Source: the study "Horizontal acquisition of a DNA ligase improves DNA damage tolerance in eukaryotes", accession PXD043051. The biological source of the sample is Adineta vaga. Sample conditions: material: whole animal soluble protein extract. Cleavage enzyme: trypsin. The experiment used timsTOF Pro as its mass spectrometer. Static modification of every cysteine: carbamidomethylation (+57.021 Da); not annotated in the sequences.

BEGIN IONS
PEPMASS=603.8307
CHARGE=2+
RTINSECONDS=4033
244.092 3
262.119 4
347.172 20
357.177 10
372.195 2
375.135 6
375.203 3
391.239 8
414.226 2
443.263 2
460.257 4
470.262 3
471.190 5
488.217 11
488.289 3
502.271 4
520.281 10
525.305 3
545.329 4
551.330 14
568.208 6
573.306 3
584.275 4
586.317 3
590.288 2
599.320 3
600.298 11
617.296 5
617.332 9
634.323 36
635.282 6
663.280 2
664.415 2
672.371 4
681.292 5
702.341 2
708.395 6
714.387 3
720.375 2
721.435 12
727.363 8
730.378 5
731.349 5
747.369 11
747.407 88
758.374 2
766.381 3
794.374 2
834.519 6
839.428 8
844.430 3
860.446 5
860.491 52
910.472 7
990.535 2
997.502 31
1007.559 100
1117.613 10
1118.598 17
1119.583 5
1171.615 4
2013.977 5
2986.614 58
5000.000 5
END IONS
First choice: AQFILNEMLK
Confidence: near certain
Elemental formula: C55H91N13O15S
Calculated monoisotopic mass: 1205.6478 Da
Mass error: -0.8 ppm
Share of listed intensity explained: 58%
Cleavages seen: 6 of 9
Residues whose order the peaks leave open: A1-Q2, M8-K10
Peak labels: 244.092 -> NE internal, 347.172 -> b3, 357.177 -> LNE internal, 375.135 -> NEM internal, 391.239 -> y3, 460.257 -> b4, 470.262 -> ILNE internal, 488.217 -> LNEM internal, 488.289 -> FILN internal, 502.271 -> y4-H2O, 520.281 -> y4, 617.296 -> y5-NH3, 634.323 -> y5, 730.378 -> y6-NH3, 747.407 -> y6, 860.491 -> y7, 990.535 -> y8-NH3, 1007.559 -> y8, 1117.613 -> y9-H2O, 1118.598 -> y9-NH3